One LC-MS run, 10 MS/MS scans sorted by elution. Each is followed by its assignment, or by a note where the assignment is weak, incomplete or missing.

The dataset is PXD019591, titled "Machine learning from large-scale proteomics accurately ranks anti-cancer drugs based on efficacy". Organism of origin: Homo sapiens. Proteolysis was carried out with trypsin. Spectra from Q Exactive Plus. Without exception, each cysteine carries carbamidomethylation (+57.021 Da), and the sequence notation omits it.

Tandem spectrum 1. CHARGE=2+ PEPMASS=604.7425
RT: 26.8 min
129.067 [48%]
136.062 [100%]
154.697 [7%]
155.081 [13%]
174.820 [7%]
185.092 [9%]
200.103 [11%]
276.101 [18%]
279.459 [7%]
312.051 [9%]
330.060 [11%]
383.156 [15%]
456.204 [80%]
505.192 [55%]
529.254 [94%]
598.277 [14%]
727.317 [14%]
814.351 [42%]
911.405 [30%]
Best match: GAAPSES(+79.97)PRPC
Certainty: near certain, 98%
Calculated mass: 1207.4693 Da | Matched intensity: 71% | Bonds covered: 4 of 10 | Protein match: Bcl-2-like protein 12 (BCL2L12, Q9HB09)
Peaks accounted for: 129.067 [b2], 185.092 [int. PS], 200.103 [b3], 276.101 [y2], 456.204 [y8-98(2+)], 505.192 [y8(2+)], 529.254 [y4], 598.277 [y5-98], 727.317 [y6-98], 814.351 [y7-98], 911.405 [y8-98]

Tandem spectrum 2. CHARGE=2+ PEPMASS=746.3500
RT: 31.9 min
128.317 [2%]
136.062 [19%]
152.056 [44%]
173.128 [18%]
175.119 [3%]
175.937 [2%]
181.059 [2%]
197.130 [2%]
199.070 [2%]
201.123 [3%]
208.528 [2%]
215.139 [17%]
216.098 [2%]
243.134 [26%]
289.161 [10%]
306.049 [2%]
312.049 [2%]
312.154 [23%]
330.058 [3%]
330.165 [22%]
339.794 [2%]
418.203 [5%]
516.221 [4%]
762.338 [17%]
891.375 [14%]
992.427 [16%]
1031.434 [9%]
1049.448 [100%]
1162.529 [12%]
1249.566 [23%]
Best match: EISIDGDRHT(+79.97)LR
Certainty: long shot, 20%
Other possibilities: LESGM(+15.99)QNMSIHTK [long shot, 5%]
Peaks accounted for for the first candidate: 173.128 [int. IS-28], 175.119 [y1], 201.123 [int. IS], 215.139 [a2], 243.134 [b2], 312.154 [b3-18], 330.165 [b3], 516.221 [y8-18(2+)], 1031.434 [y8-18], 1049.448 [y8], 1162.529 [y9], 1249.566 [y10]

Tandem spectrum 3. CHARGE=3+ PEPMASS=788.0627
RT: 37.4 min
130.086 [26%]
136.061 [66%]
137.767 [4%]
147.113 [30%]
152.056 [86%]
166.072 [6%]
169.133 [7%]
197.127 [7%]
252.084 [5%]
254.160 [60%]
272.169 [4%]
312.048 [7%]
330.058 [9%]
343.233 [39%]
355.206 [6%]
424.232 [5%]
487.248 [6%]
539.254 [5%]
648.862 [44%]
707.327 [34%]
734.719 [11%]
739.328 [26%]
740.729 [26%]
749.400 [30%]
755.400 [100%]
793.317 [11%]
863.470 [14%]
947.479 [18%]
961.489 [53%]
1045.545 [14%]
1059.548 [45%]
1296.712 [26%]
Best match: RPTS(+79.97)N(+0.98)GVVSSPNSTSRPTLPVK
Certainty: likely, 80%
Peaks accounted for: 130.086 [y1-17], 147.113 [y1], 169.133 [int. PV-28], 197.127 [int. PV], 254.160 [b2], 343.233 [y3], 355.206 [b3], 424.232 [b4-98], 539.254 [b5-98], 648.862 [y12(2+)], 755.400 [prec-98(3+)], 793.317 [b7], 863.470 [y17(2+)], 961.489 [b19-98(2+)], 1059.548 [b21-98(2+)], 1296.712 [y12]

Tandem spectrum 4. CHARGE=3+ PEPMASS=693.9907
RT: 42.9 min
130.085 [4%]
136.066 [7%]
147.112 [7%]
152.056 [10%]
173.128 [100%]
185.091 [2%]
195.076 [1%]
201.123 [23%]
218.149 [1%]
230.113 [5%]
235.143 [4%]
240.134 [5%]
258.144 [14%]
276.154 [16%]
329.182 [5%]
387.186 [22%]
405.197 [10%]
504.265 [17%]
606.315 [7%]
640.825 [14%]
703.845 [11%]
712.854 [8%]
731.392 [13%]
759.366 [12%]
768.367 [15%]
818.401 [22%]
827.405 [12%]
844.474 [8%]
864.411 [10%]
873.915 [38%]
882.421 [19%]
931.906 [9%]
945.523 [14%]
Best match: SLQTQGSS(+79.97)HETLNIVEEK
Certainty: likely, 80%
Other possibilities: SLQTQGS(+79.97)SHETLNIVEEK [long shot, 20%]
Protein match: Band 4.1-like protein 2 (EPB41L2, O43491)
Peaks accounted for for the first candidate: 130.085 [y1-17], 147.112 [y1], 173.128 [a2], 201.123 [b2], 230.113 [int. QT], 258.144 [y2-18], 276.154 [y2], 329.182 [b3], 387.186 [y3-18], 405.197 [y3], 504.265 [y4], 606.315 [y10(2+)], 640.825 [y11-98(2+)], 712.854 [y13-98(2+)], 731.392 [y6], 827.405 [y15-98(2+)], 844.474 [y7], 931.906 [y16-17(2+)], 945.523 [y8]

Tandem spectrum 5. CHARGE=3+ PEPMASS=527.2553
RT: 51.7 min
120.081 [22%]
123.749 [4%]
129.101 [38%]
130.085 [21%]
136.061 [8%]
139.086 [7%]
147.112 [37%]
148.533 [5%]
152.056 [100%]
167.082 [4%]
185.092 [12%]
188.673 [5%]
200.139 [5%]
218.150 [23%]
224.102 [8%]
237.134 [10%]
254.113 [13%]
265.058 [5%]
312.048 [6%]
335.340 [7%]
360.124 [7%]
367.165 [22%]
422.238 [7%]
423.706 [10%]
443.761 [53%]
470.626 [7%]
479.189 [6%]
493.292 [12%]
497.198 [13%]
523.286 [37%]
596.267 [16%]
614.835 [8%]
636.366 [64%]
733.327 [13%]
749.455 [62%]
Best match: S(+79.97)PSAGDVHILTGFAK
Certainty: very likely, 95%
Calculated mass: 1578.7443 Da | Matched intensity: 75% | Bonds covered: 10 of 14 | Protein match: Phosphatidylinositide phosphatase SAC2 (INPP5F, Q9Y2H2)
Peaks accounted for: 120.081 [immonium F], 129.101 [y1-18], 130.085 [y1-17], 147.112 [y1], 167.082 [b2-98], 185.092 [int. PS], 200.139 [y2-18], 218.150 [y2], 237.134 [int. VH], 254.113 [b3-98], 265.058 [b2], 367.165 [b8-98(2+)], 422.238 [y4], 423.706 [b9-98(2+)], 443.761 [y8(2+)], 493.292 [y9(2+)], 497.198 [b6-98], 523.286 [y5], 596.267 [b7-98], 614.835 [y12(2+)], 636.366 [y6], 733.327 [b8-98], 749.455 [y7]

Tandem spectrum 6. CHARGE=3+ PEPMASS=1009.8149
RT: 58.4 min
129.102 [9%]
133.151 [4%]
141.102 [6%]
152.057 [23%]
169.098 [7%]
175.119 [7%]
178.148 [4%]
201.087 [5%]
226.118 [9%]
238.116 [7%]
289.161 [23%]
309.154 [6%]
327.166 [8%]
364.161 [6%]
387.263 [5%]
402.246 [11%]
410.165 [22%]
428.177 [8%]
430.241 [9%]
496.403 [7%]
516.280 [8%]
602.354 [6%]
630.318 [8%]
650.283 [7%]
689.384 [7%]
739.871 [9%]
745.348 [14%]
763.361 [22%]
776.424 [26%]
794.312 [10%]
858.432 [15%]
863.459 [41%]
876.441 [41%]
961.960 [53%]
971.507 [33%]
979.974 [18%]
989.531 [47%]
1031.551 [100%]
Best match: SFGDKDLILPN(+0.98)GGT(+79.97)PAGTSSPASSSSLLNR
Certainty: very likely, 85%
Calculated mass: 3026.4234 Da | Matched intensity: 67% | Bonds covered: 12 of 29 | Protein match: Sorting nexin-30 (SNX30, Q5VWJ9)
Peaks accounted for: 141.102 [int. PA-28], 169.098 [int. PA], 175.119 [y1], 226.118 [int. PAG], 289.161 [y2], 327.166 [int. PAGT], 402.246 [y3], 516.280 [y10(2+)], 602.354 [y5], 650.283 [b6], 689.384 [y6], 745.348 [b7-18], 763.361 [b7], 776.424 [y7], 858.432 [b8-18], 863.459 [y8], 876.441 [b8], 971.507 [b9-18], 989.531 [b9], 1031.551 [y10]

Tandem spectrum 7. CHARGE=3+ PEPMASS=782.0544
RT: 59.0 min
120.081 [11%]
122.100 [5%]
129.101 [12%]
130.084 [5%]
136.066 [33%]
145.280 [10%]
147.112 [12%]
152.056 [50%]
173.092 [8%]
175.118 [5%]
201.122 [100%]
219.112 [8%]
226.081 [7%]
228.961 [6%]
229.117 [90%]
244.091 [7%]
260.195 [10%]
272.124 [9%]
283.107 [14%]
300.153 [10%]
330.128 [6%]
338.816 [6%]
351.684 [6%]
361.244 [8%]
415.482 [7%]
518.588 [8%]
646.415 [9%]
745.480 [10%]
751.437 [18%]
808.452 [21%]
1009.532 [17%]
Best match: VEAEAMNYEGS(+79.97)PIKVTLATLK
Certainty: very likely, 90%
Calculated mass: 2343.1433 Da | Matched intensity: 65% | Bonds covered: 7 of 20 | Protein match: Nucleophosmin (NPM1, P06748)
Peaks accounted for: 129.101 [y1-18], 130.084 [y1-17], 147.112 [y1], 173.092 [int. AT], 201.122 [a2], 229.117 [b2], 260.195 [y2], 272.124 [int. AEA], 300.153 [b3], 330.128 [int. EAE], 361.244 [y3], 646.415 [y6], 745.480 [y7], 751.437 [y14-98(2+)], 808.452 [y15-98(2+)], 1009.532 [y19-98(2+)]

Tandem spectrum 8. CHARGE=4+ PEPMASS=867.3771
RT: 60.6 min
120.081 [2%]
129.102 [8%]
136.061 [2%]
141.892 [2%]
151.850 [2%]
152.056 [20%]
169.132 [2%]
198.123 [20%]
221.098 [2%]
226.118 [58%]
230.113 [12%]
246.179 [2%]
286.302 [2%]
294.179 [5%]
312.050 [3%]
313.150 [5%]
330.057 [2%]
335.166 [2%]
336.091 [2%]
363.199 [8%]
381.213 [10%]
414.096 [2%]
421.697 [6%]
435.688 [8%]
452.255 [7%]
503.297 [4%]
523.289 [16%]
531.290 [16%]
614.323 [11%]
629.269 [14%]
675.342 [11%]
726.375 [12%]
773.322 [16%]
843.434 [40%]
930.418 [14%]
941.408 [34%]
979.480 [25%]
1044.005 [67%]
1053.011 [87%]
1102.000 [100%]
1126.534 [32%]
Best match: TQT(+79.97)PPVS(+79.97)PAPQPTEERLPSS(+79.97)PVYEDAASFK
Certainty: likely, 70%
Other possibilities: TQT(+79.97)PPVS(+79.97)PAPQPTEERLPS(+79.97)SPVYEDAASFK [long shot, 15%]
Protein match: Src substrate cortactin (CTTN, Q14247)
Peaks accounted for for the first candidate: 120.081 [immonium F], 129.102 [y1-18], 198.123 [int. PQ-28], 226.118 [int. PQ], 230.113 [b2], 294.179 [y2], 313.150 [b3-98], 363.199 [y3-18], 381.213 [y3], 452.255 [y4], 523.289 [y5], 629.269 [int. PPVS(+79.97)PA], 726.375 [int. PTEERL], 773.322 [b7-98], 930.418 [y8], 941.408 [b9-98], 1053.011 [y19-98(2+)], 1102.000 [y19(2+)], 1126.534 [y10]

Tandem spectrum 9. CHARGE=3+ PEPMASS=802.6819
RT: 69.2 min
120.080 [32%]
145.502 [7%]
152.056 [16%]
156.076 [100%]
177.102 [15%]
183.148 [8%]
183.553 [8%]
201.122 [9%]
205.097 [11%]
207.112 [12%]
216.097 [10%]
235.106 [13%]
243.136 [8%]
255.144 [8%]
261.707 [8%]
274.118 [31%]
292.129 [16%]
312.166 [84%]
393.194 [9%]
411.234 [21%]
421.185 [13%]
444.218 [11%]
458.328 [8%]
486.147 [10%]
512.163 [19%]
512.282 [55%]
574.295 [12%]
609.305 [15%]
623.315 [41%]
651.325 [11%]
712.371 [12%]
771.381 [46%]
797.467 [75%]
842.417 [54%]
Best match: GFSFVAITSDDES(+79.97)QAMQTVGVH
Certainty: long shot, 35%
Other possibilities: GFSFVAITS(+79.97)DDESQAMQTVGVH [long shot, 35%]; GFSFVAIT(+79.97)SDDESQAMQTVGVH [long shot, 25%]
Protein match: Ribosomal protein S6 kinase alpha-3 (RPS6KA3, P51812)
Peaks accounted for for the first candidate: 120.080 [immonium F], 156.076 [y1], 177.102 [a2], 201.122 [int. TV], 205.097 [b2], 207.112 [int. FS-28], 235.106 [int. FS], 255.144 [y2], 274.118 [b3-18], 292.129 [b3], 312.166 [y3], 411.234 [y4], 421.185 [b4-18], 512.282 [y5], 609.305 [b6], 623.315 [y6-17], 771.381 [y7], 842.417 [y8]

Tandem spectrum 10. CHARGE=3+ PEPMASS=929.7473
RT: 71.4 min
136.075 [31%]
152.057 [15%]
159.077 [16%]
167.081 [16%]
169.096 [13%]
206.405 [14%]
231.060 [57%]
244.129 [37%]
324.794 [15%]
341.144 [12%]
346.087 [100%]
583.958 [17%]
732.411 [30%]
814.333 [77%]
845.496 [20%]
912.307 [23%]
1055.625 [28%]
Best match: DDDYPGSYS(+79.97)PQDPSAGPLLTEELIK
Certainty: long shot, 25%
Other possibilities: DDDYPGSYSPQDPS(+79.97)AGPLLTEELIK [long shot, 15%]; DDDYPGSY(+79.97)SPQDPSAGPLLTEELIK [long shot, 15%]
Peaks accounted for for the first candidate: 136.075 [immonium Y], 159.077 [int. SA], 231.060 [b2], 341.144 [int. PQD], 346.087 [b3], 732.411 [y6], 845.496 [y7], 1055.625 [y9]